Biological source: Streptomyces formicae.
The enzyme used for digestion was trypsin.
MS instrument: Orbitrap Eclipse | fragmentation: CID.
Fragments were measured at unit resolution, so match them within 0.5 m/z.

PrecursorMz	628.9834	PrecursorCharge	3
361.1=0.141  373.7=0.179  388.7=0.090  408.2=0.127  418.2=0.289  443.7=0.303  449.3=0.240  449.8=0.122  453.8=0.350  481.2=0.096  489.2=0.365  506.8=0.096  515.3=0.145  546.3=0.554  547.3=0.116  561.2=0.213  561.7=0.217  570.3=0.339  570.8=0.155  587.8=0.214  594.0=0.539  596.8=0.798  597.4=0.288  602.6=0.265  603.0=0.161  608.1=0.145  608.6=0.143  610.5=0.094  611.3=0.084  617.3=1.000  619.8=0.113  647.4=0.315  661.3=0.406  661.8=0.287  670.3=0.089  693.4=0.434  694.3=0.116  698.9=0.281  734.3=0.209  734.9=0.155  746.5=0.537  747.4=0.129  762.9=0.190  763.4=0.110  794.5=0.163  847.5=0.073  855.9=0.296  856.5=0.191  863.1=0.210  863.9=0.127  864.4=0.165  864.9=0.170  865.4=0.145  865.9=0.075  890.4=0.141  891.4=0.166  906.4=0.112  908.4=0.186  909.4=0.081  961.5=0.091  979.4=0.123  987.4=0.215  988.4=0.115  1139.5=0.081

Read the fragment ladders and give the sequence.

Precursor (3+) at m/z 628.9834: neutral mass 1883.928 Da.

y series, C-terminal end first, starting from the mass of water plus a proton (19.018):
y2 361.1: +342.1 = tentatively R + W, order unknown
y3 418.2: +57.1 = G
y4 489.2: +71.0 = A
y5 546.3: +57.1 = G
y6 693.4: +147.1 = F
y7 794.5: +101.1 = T
y8 908.4: +113.9 = N
y9 979.4: +71.0 = A
y10 1139.5: +160.1 = C(+57.02)
From the last y ion to the whole peptide (MH+): 745.4 = a gap that this step does not resolve

b series, read from the N-terminus, starting from a proton (1.007):
b 647.4: +646.4 = tentatively R + W, after taking off the terminal +304.21, order unknown
b 746.5: +99.1 = V
b 906.4: +159.9 = C(+57.02)

Partial sequence: (646.4 Da)VC(+57.02)ANTFGAG(342.1 Da).

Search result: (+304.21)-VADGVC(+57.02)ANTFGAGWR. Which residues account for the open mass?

The gap of 646.4 is (+304.21)-VADG, calculated 646.361.
The gap of 342.1 is WR, calculated 342.180.
The whole peptide comes to 1883.927 Da, against 1883.928 measured.

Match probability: 99%
Fragment matches: b9++ at 596.8, y5 at 546.3, b5 at 746.5, y6 at 693.4, b10-H2O++ at 661.3, y4 at 489.2, b6++ at 453.8, y10++ at 570.3, b4 at 647.4, b14++ at 855.9, y3 at 418.2, b11++ at 698.9, b9-H2O++ at 587.8, b12++ at 734.3, b13++ at 762.9, y8 at 908.4, y7 at 794.5, y2 at 361.1, b5 isotope at 747.4, y9 at 979.4, y5 isotope at 547.3, y6 isotope at 694.3, y11++ at 619.8, b6 at 906.4, b10++ at 670.3, y8 isotope at 909.4, y10 at 1139.5